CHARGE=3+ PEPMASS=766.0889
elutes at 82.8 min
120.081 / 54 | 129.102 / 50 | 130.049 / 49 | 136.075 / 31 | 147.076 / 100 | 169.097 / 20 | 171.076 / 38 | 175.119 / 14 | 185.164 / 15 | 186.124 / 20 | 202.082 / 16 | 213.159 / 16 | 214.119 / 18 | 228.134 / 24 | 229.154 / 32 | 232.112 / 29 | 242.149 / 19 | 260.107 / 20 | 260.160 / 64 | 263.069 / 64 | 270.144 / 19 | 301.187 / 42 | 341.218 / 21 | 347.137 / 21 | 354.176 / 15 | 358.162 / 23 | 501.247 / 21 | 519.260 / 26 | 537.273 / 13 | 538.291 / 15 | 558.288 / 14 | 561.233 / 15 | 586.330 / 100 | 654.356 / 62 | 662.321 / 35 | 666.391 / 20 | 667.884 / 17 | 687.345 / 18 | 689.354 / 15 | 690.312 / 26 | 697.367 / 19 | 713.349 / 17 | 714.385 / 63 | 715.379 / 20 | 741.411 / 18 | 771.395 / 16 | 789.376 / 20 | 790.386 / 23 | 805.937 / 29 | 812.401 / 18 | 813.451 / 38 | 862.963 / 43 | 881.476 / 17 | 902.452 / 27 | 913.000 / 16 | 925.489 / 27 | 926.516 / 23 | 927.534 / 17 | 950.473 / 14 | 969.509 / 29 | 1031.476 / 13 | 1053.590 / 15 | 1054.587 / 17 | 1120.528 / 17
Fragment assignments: {"147.08": "y1 +Q", "260.16": "y2 +I", "260.11": "b2 +C[Carbamidomethyl]V", "713.35": "b6", "812.40": "b7 +V", "925.49": "b8 +L", "1053.59": "b9 +K", "667.88": "b12^2 +PAI", "741.41": "b13^2 +F", "805.94": "b14^2 +E", "862.96": "b15^2 +N", "969.51": "b17^2 +VN", "130.05": "y1-NH3", "242.15": "y2-H2O", "341.22": "y3-H2O", "232.11": "a2", "558.29": "int. PAIFE", "666.39": "int. PNNVLK", "120.08": "imm. F", "1054.59": "b9 isotope"}
Putative peptide: C[Carbamidomethyl]VKPNNVLKPAIFENVNVIQ (confidence 0.99)
Elemental formula: C103H170N28O29S; Calculated monoisotopic mass: 2295.2409 Da; Error: +1.7 ppm; Bonds covered: 12 of 19; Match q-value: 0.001; Measured neutral mass: 2295.245 Da; Order taken from the database: C1-V2, K3-N6, P10-I12, V16-N17

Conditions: The biological source of the sample is Arabidopsis thaliana. Recorded for this sample: genotype: PRR9:PRR9-GFP transgenic; material: seedlings; treatment: blue light 40 µmol m-2 s-1; time: 5 h blue light from ZT0 (ZT5); medium: MS medium with 3% sucrose; extract: GFP-Trap immunoprecipitation of PRR9-GFP, on-bead trypsin digest. Proteolytic enzyme: trypsin. The fragmentation method was HCD, and the measurements were made on Orbitrap Fusion Lumos.